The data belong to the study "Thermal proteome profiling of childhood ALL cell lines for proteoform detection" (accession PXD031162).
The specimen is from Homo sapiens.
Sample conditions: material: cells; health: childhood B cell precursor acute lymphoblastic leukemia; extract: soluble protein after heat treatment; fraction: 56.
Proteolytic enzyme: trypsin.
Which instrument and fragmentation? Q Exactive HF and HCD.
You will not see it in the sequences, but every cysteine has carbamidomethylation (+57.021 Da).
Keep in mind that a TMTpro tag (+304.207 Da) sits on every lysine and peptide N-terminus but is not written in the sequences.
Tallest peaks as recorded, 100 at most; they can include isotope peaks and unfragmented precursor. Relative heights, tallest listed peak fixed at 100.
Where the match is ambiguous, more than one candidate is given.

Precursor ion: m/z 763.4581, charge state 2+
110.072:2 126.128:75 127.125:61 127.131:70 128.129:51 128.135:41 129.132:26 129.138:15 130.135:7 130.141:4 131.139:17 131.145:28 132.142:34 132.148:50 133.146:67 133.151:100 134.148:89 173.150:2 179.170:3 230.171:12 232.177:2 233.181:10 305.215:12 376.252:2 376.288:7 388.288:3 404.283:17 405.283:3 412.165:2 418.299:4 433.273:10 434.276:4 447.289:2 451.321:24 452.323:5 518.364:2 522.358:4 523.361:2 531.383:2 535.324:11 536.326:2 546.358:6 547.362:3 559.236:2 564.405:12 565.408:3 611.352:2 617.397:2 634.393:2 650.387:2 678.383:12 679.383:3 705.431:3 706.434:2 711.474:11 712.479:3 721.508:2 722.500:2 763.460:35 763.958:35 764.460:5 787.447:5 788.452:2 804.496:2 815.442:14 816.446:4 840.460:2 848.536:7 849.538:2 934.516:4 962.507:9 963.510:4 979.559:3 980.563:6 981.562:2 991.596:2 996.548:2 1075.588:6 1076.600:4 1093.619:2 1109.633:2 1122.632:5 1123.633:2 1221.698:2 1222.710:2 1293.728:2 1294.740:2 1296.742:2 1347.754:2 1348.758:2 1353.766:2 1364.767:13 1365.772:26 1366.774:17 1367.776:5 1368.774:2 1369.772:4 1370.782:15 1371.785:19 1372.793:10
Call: VME[Methyl]HFIK, probable, 90%
Chemical formula: C59[13C]14H118N12[15N]4O16S
Calculated monoisotopic mass: 1524.8984 Da
Mass error: +2.2 ppm
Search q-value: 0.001
Protein: Endoplasmic reticulum chaperone BiP (HSPA5, P11021)
Protein positions: 262-268
Observed mass: 1524.902 Da
Peak identities: 451.321: y1 +K, 564.405: y2 +I, 711.474: y3 +F, 848.536: y4 +H, 991.596: y5 +E[Methyl], 1122.632: y6 +M, 404.283: b1 +V, 535.324: b2 +M, 678.383: b3 +E[Methyl], 815.442: b4 +H, 962.507: b5 +F, 1075.588: b6 +I, 376.288: a1, 650.387: a3, 787.447: a4, 934.516: a5, 763.460: prec^2, 412.165: internal ME[Methyl]H, 559.236: internal ME[Methyl]HF, 110.072: Imm-H, 305.215: cleaved tag, 126.128: reporter, 127.125: reporter, 127.131: reporter, 128.129: reporter, 128.135: reporter, 129.132: reporter, 129.138: reporter, 130.135: reporter, 130.141: reporter, 131.139: reporter, 131.145: reporter, 132.142: reporter, 132.148: reporter, 133.146: reporter, 133.151: reporter, 134.148: reporter, 405.283: b1 M+1, 452.323: y1 M+1, 536.326: b2 M+1, 565.408: y2 M+1, 679.383: b3 M+1, 712.479: y3 M+1, 763.958: prec^2 M+1, 764.460: prec^2 M+2, 788.452: a4 M+1, 816.446: b4 M+1, 849.538: y4 M+1, 963.510: b5 M+1, 1076.600: b6 M+1, 1123.633: y6 M+1